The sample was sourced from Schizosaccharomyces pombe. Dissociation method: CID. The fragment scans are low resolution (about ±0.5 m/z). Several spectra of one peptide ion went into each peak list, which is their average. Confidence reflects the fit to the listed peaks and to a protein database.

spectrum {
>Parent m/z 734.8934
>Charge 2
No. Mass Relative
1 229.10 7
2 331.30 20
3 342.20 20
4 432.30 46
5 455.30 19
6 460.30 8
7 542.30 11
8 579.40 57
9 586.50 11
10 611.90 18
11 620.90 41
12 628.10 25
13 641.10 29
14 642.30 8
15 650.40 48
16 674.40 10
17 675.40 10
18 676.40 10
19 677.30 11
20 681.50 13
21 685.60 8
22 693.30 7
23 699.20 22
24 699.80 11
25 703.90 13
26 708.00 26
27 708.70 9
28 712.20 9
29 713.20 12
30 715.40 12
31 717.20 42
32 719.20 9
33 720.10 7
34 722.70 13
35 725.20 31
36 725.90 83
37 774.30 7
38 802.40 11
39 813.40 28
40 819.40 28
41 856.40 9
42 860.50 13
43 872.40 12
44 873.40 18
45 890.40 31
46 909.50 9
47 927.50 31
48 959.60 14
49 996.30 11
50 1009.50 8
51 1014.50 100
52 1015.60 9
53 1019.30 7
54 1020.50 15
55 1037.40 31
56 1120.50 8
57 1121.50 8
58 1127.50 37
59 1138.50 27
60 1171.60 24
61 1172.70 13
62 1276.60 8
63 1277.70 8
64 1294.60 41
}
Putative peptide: DILLSNYAFTGVR
Confidence: 0.99
Other possibilities: none found
Molecular formula: C67H105N17O20; Share of listed intensity explained: 63%; Residues whose order the peaks leave open: G11-V12
Annotated peaks: b2 = 229.10, y3 = 331.30, b3 = 342.20, y4 = 432.30, b4 = 455.30, b5 = 542.30, y5 = 579.40, y11 2+ = 620.90, y6 = 650.40, y12 2+ = 677.30, prec-H2O 2+ = 725.90, b7-NH3 = 802.40, y7 = 813.40, b7 = 819.40, b8-H2O = 872.40, b8-NH3 = 873.40, b8 = 890.40, y8-H2O = 909.50, y8 = 927.50, a9 = 1009.50, y9 = 1014.50, y9 isotope = 1015.60, b9-NH3 = 1020.50, b9 = 1037.40, b10-H2O = 1120.50, y10 = 1127.50, b10 = 1138.50, b12-H2O = 1276.60, b12-NH3 = 1277.70, b12 = 1294.60